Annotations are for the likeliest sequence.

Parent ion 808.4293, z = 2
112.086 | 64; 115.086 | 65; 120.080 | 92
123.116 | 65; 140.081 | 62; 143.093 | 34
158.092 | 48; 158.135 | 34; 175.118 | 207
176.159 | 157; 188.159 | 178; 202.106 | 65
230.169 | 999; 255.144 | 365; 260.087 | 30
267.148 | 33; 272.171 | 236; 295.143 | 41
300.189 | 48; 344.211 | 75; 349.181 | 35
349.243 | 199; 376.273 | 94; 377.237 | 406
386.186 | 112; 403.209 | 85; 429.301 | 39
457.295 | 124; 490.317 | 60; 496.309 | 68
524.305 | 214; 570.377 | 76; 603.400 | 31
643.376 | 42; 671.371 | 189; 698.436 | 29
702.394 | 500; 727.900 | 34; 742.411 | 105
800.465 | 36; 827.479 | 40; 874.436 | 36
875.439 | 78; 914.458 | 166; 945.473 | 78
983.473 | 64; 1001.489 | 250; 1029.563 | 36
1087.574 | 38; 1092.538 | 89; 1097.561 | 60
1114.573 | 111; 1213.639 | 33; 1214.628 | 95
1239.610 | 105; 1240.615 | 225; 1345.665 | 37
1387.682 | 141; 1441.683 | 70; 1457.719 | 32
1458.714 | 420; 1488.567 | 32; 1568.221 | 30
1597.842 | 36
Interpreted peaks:
- 112.09: immonium R-NH3
- 120.08: immonium F
- 158.09: y1-NH3
- 175.12: y1
- 230.17: tag ion
- 255.14: y2-NH3
- 260.09: int. GDS
- 267.15: int. FF-CO
- 272.17: y2
- 295.14: int. FF
- 300.19: int. SIV
- 349.24: a1
- 377.24: b1
- 386.19: y3-NH3
- 403.21: y3
- 496.31: a2
- 524.31: b2
- 643.38: a3
- 671.37: b3
- 702.39: y6
- 742.41: b4
- 874.44: y8
- 914.46: b6
- 945.47: y9
- 983.47: b7-H2O
- 1001.49: b7
- 1092.54: y10
- 1114.57: b8
- 1213.64: b9
- 1239.61: y11
Match: (tmt)-FFFAGDSIVMPR
Probability correct: 99%
Modifications: a TMT 6/10/11-plex tag on the N-terminus; Calculated monoisotopic mass: 1614.8431 Da; Precursor mass error: +0.6 ppm; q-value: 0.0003; Species: Nematostella vectensis; Order not fixed by the main ion series: G5-D6

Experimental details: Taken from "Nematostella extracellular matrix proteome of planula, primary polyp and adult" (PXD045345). Taxonomy: Nematostella vectensis. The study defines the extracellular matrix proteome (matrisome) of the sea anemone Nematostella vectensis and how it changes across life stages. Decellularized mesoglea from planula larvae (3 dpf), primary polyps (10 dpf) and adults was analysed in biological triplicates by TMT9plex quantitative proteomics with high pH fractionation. Sample conditions: material: decellularized mesoglea (extracellular matrix). Peptides were produced with trypsin as the protease. Recorded on Q Exactive.